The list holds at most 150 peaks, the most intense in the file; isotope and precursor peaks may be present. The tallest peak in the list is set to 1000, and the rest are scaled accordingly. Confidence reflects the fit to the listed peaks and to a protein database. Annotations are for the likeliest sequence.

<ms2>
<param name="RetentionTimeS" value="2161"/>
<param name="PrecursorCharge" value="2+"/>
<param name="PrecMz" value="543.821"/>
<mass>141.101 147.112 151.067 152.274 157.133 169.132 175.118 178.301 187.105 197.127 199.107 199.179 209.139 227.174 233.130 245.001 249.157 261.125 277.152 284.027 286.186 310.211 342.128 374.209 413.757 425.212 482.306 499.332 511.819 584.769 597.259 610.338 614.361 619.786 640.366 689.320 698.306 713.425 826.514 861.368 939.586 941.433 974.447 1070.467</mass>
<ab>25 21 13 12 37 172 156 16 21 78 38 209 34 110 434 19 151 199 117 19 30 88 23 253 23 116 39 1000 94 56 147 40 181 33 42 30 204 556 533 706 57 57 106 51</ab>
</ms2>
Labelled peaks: 175.118 y1; 499.332 y4; 614.361 y5; 713.425 y6; 826.514 y7; 413.757 y7++; 939.586 y8; 261.125 b2; 374.209 b3; 286.186 y2-NH3; 482.306 y4-NH3; 197.127 b2-CH4SO; 310.211 b3-CH4SO; 233.130 a2; 511.819 p-CH4SO++; 199.179 LI-CO internal; 227.174 LI internal
Proposed sequence: M(ox)LIVDPVKR
Confidence in the match: secure, 99%
Modified residues: oxidation on M1; Chemical formula: C48H87N13O13S; Backbone bonds with an ion: 6 of 8; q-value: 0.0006; Neutral mass: 1085.627 Da; Order not shown by the fragments: P6-K8

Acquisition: Species sampled: Arabidopsis thaliana. Protease: trypsin.